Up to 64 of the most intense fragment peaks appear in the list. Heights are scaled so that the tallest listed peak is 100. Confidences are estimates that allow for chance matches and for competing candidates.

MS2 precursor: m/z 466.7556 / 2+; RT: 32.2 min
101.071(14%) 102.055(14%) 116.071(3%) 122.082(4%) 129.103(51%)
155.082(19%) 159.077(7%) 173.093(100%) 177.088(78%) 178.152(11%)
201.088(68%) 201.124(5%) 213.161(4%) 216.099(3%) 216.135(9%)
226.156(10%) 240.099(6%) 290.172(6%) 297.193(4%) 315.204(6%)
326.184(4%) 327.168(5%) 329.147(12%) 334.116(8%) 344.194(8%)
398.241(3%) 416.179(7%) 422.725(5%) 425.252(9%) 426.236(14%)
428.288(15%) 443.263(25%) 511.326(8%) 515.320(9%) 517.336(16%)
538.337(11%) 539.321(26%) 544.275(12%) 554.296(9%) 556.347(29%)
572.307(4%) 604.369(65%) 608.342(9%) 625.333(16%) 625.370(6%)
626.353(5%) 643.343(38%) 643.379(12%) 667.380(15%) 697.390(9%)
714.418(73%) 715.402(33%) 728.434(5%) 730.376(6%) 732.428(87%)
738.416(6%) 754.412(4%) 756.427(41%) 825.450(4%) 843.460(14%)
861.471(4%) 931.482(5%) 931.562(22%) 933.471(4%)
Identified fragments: 101.071 (imm. Q); 102.055 (imm. E); 159.077 (y2-H2O); 173.093 (a2); 177.088 (y2); 201.088 (b2); 201.124 (internal LS); 213.161 (internal VL); 216.099 (internal QS); 216.135 (internal SK); 290.172 (y3); 297.193 (internal SKV-H2O); 315.204 (internal SKV); 326.184 (internal QSK-H2O); 329.147 (b3); 344.194 (internal QSK); 416.179 (b4); 422.725 (y8-NH3++); 428.288 (internal SKVL); 443.263 (internal QSKV); 517.336 (y5); 544.275 (b5); 604.369 (y6); 625.333 (b6-H2O); 643.343 (b6); 714.418 (y7-H2O); 715.402 (y7-NH3); 728.434 (a7); 732.428 (y7); 738.416 (b7-H2O); 756.427 (b7); 825.450 (b8-H2O); 843.460 (b8); 861.471 (y8)
Proposed sequence: AEQSKVLSA (high, 99%)
PTMs: none | Calculated mass: 931.4975 Da | Mass error: -0.9 ppm | Bond coverage: 8 of 8 | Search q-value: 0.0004 | Source protein: E3 ubiquitin-protein ligase TRIM47 (TRIM47, Q96LD4) | Protein positions: 226-234 | Protein's organism: Homo sapiens | Precursor neutral mass: 931.497 Da

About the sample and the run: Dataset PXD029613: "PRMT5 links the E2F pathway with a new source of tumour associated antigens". The sample material stems from Homo sapiens. Sample conditions: strain: HCT116; material: colon cancer cells. The peptides under study were measured in the absence of a protease digestion step. Instrument for these spectra: Orbitrap Fusion Lumos.